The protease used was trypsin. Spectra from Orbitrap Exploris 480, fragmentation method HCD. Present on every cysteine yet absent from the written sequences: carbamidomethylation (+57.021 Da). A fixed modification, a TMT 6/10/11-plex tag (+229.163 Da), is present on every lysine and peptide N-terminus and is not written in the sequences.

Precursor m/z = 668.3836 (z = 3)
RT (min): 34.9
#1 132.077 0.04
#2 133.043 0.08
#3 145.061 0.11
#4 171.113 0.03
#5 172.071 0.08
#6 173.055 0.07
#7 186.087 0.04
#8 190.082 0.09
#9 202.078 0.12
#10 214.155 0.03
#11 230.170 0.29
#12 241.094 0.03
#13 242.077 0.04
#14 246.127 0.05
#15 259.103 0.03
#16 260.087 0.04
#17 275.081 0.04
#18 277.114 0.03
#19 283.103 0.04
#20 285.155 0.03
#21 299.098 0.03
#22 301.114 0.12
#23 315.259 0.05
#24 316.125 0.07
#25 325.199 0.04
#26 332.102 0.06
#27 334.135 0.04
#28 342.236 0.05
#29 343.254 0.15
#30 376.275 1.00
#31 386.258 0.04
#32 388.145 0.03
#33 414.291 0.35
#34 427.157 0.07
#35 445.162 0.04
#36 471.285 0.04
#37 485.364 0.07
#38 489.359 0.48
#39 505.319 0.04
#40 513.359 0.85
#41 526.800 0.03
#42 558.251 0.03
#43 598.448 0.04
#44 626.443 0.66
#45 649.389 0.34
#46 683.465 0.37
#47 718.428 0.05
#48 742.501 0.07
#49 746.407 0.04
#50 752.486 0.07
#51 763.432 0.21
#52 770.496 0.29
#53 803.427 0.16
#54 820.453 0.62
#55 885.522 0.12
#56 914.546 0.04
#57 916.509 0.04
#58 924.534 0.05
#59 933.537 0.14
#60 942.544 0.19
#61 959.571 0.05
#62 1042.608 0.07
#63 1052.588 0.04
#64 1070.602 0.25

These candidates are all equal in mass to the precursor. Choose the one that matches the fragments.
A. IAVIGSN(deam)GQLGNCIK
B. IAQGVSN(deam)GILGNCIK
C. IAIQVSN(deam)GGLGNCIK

The peptide is IAVIGSN(deam)GQLGNCIK (A). The counts of b and y ions that match are 16 for A, 10 for B and 10 for C.

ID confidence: very high, 99%
Assigned peaks: 376.275 [y1], 513.359 [b3], 626.443 [b4], 820.453 [y5], 489.359 [y2], 683.465 [b5], 414.291 [b2], 649.389 [y3], 770.496 [b6], 230.170 [cleaved tag], 1070.602 [b9], 763.432 [y4], 942.544 [b8], 803.427 [y5-NH3], 343.254 [b1], 933.537 [y6], 885.522 [b7], 301.114 [int(N(deam)GQ)], 145.061 [int(GS)], 172.071 [int(GN)], 133.043 [imm(C(cam))], 485.364 [a3], 1042.608 [a9], 173.055 [int(N(deam)G)], 742.501 [a6], 752.486 [b6-H2O], 332.102 [int(GNC)], 315.259 [a1], 924.534 [b8-H2O], 186.087 [int(GQ)], 746.407 [y4-NH3], 242.077 [int(GSN(deam)-H2O)], 275.081 [int(NC)], 916.509 [y6-NH3], 1052.588 [b9-H2O], 260.087 [int(GSN(deam))], 914.546 [a8], 325.199 [y3++], 598.448 [a4], 285.155 [int(LGN)], 171.113 [int(AV)], 388.145 [int(SN(deam)GQ)]